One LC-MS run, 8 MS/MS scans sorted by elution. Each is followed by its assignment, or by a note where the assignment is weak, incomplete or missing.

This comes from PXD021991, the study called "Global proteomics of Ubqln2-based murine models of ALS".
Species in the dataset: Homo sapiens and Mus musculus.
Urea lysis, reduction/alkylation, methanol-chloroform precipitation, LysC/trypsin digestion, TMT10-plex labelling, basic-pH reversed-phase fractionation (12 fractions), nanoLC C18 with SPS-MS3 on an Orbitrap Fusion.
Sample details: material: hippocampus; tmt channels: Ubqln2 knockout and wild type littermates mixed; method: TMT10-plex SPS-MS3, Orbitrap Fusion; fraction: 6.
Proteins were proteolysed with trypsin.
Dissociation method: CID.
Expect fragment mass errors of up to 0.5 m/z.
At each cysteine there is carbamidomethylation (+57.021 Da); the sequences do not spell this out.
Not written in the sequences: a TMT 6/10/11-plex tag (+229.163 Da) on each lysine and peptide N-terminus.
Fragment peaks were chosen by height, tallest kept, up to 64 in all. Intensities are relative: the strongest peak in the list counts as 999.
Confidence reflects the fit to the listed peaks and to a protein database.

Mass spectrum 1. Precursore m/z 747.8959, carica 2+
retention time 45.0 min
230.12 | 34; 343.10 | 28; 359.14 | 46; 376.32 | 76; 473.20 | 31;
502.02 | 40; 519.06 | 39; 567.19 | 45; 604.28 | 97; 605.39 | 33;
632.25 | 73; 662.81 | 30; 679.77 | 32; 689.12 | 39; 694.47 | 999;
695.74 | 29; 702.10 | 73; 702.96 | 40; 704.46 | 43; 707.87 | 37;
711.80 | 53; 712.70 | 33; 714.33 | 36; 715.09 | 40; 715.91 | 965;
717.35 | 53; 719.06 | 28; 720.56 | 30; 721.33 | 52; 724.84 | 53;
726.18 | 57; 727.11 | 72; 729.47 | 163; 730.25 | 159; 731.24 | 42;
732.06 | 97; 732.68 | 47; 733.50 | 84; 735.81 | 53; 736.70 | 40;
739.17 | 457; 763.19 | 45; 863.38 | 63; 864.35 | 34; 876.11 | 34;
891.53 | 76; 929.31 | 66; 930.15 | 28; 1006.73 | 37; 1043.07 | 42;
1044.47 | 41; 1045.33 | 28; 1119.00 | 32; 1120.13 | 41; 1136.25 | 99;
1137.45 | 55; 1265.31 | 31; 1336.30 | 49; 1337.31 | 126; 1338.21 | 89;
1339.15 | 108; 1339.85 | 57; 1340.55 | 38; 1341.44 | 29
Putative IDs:
1. ECIMQNNK - 85%
Theoretical neutral mass: 1493.7736 Da | Share of listed intensity explained: 20% | Cleavages seen: 6 of 7 | Order not shown by the fragments: none
Annotated peaks: y1 376.32, y2-NH3 473.20, b2 519.06, y3 or a3 604.28, b3 632.25, y4 732.06, p-H2O^2 739.17, b4 763.19, b5 891.53, y7 1136.25, y7 isotope 1137.45

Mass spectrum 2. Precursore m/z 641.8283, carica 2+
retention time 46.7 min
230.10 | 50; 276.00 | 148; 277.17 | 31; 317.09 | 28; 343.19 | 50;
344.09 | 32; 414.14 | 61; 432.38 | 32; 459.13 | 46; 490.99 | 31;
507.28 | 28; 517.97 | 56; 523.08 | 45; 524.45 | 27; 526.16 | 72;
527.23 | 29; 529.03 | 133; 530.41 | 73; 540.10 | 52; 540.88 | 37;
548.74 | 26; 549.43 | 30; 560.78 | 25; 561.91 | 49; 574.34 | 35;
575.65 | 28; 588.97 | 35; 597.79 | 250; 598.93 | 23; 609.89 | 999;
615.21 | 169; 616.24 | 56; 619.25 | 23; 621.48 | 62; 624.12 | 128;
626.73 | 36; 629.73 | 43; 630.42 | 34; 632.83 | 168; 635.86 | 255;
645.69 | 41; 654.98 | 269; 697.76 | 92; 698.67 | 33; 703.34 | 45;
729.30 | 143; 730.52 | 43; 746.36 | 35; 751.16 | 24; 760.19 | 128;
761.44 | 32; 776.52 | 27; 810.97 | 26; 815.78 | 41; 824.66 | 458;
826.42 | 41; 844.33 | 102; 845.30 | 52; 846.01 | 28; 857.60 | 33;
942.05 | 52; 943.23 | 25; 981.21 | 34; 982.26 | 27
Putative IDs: unidentified

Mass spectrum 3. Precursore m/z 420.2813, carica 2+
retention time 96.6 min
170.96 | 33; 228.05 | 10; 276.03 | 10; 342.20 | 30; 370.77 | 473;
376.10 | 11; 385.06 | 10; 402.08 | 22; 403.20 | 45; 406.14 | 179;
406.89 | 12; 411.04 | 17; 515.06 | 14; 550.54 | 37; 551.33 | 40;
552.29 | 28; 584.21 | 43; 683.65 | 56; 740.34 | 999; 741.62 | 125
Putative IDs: not identified

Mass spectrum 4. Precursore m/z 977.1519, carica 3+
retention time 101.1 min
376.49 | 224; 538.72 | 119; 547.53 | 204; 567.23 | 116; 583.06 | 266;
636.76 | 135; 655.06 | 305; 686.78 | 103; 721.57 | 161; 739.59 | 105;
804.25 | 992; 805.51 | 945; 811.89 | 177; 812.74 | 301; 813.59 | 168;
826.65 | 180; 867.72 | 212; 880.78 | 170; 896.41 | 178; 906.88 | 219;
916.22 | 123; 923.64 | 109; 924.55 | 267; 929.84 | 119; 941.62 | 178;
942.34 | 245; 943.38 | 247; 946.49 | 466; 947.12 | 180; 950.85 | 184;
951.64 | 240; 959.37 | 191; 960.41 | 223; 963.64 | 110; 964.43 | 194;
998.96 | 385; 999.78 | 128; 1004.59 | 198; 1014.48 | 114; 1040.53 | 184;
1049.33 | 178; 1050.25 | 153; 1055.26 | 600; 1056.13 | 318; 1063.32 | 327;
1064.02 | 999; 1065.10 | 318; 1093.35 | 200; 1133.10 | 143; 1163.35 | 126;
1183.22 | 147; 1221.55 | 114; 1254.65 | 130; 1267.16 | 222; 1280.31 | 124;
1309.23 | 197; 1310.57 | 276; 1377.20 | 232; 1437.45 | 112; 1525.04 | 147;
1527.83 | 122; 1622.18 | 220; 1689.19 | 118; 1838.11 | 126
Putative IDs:
1. LSHPGQLMSQPSSACDSLPESDK - 85%
Theoretical neutral mass: 2928.4363 Da | Share of listed intensity explained: 18% | Cleavages seen: 7 of 22 | Order not shown by the fragments: L1-G5, Q6-M8, S9-Q10, S12-D16, S17-L18, P19-D22
Annotated peaks: y1 376.49, b8^2 547.53, b10^2 655.06, b5 721.57, y5 804.25, b16^2 963.64, y7 1004.59, b18^2 1063.32, y12 1525.04

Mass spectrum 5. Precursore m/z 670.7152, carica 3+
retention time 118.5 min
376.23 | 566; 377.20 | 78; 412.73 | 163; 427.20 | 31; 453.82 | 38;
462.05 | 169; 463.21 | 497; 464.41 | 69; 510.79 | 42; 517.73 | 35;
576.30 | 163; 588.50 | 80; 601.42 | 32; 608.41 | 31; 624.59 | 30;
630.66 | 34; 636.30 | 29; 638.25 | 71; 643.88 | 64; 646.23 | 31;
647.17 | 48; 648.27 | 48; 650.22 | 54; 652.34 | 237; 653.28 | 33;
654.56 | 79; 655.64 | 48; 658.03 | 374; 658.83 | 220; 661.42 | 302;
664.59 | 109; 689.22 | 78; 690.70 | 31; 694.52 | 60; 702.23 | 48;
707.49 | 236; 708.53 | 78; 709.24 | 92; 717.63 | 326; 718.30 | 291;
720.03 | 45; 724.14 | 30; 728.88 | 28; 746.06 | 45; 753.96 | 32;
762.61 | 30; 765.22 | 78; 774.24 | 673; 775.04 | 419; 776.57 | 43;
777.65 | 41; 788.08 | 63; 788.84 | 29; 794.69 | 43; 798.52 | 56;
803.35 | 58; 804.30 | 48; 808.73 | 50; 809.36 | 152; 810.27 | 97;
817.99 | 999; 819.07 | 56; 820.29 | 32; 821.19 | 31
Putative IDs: no reliable match

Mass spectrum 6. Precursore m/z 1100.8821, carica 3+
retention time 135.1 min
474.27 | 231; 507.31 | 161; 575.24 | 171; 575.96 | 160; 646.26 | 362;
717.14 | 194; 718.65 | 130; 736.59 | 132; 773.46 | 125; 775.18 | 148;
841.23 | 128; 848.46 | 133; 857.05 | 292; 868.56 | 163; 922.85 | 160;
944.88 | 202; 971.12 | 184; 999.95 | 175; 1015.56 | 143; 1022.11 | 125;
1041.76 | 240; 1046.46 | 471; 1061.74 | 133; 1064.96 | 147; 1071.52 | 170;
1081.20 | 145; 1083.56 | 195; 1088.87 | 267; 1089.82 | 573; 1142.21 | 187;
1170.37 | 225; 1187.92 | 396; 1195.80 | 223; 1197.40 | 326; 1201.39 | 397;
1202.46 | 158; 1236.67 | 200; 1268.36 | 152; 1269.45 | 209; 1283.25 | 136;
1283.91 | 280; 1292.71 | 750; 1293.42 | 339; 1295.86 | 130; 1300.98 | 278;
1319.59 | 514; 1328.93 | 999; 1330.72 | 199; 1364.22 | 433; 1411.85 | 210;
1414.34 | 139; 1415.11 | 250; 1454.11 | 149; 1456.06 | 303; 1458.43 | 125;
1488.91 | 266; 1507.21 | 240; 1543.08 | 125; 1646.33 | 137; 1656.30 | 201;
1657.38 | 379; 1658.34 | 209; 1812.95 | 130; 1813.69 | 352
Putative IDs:
1. SFDYVNGGQASTSIGVGTEGVTNLAATNANR - 90%
Theoretical neutral mass: 3299.6221 Da | Share of listed intensity explained: 25% | Cleavages seen: 12 of 30 | Order not shown by the fragments: S1-V5, N6-Q9, S11-T12, S13-V16, G17-T18, G20-L24, N28-A29, N30-R31
Annotated peaks: y4 474.27, y5 575.24, y6 646.26, y7 717.14, b5 841.23, b15-H2O^2 848.46, y19^2 922.85, b9 1197.40, y12 1201.39, y12 isotope 1202.46, b10 1268.36, b24^2 1292.71, y13 1330.72, b27^2 1414.34, b29^2 1507.21, b16 1812.95

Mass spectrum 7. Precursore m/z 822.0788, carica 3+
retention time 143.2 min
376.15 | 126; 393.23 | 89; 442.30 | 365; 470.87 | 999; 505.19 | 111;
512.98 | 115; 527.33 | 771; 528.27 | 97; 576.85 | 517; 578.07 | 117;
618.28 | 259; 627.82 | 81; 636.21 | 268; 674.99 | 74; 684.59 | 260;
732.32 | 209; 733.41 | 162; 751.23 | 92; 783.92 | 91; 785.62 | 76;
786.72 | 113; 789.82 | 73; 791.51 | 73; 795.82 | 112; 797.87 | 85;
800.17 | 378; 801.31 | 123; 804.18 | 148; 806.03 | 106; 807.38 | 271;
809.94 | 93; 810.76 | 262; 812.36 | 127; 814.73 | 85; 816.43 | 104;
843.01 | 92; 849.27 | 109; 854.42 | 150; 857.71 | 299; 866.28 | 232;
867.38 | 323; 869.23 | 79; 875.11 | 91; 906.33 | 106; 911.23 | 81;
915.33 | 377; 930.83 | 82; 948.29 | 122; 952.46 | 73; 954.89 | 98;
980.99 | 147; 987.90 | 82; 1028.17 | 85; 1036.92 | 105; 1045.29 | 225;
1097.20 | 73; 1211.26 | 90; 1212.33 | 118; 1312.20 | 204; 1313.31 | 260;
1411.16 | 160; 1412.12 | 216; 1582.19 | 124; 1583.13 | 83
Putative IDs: no confident match

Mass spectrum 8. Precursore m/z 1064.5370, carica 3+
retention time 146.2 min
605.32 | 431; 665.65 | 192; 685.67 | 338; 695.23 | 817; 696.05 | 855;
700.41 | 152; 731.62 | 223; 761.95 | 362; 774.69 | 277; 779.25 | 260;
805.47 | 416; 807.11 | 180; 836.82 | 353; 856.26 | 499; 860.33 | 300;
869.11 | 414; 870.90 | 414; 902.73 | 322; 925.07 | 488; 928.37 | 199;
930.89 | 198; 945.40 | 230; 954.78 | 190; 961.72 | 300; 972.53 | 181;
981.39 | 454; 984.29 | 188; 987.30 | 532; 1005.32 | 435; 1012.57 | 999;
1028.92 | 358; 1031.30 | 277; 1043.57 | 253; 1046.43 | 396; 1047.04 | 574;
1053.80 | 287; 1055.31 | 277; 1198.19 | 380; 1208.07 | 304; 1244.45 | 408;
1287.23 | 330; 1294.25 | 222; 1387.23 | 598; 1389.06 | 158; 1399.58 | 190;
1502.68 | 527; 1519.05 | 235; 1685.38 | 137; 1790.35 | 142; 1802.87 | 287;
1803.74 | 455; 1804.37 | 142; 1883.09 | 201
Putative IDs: no confident match